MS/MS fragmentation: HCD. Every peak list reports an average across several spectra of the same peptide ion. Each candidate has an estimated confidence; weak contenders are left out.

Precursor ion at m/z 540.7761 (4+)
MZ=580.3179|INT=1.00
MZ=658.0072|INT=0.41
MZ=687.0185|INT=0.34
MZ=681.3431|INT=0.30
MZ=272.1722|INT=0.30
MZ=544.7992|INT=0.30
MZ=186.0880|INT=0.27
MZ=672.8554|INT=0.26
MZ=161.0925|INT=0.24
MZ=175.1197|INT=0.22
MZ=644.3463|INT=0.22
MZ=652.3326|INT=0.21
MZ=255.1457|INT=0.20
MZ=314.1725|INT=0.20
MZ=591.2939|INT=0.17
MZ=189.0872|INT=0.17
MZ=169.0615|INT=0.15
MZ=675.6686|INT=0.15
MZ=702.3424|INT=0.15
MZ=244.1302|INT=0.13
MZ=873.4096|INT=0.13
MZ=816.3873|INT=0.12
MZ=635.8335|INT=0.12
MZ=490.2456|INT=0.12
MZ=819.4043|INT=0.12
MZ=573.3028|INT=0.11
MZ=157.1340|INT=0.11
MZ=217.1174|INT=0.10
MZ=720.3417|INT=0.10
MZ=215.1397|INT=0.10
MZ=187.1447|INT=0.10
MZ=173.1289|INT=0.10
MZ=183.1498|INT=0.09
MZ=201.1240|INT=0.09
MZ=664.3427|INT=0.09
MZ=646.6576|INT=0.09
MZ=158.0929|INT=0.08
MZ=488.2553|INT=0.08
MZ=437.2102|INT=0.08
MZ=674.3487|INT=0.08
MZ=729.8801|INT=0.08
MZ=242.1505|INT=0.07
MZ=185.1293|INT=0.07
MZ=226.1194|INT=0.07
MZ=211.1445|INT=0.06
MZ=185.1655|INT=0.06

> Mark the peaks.
175.1197: y1+ | 272.1722: y2+ | 490.2456: y4+ | 591.2939: y5+ | 720.3417: y6+ | 819.4043: y7+ | 488.2553: y8++ | 544.7992: y9++ | 580.3179: y10++ | 644.3463: y11++ | 672.8554: y12++ | 729.8801: y13++ | 658.0072: y17+++ | 687.0185: y18+++ | 189.0872: b2+ | 573.3028: b5+ | 702.3424: b6+ | 816.3873: b7+ | 873.4096: b8+ | 437.2102: b8++ | 158.0929: y1-NH3+ | 255.1457: y2-NH3+ | 635.8335: y11-NH3++ | 664.3427: y12-NH3++ | 161.0925: a2+ | 674.3487: a6+ | 157.1340: internal AI-CO | 173.1289: internal SL-CO | 185.1293: internal AI | 186.0880: internal GQ | 201.1240: internal SL

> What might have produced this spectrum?
TSLRDENGQAIRVETSMPR 99%

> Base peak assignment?
The ion observed at m/z 580.3179 is y10++. It represents the last 10 residues (AIRVETSMPR), charge 2+.

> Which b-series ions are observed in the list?
b2, b5, b6, b7 and b8.

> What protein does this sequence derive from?
N-ethylmaleimide reductase (nemA, P77258), residues 132 to 150.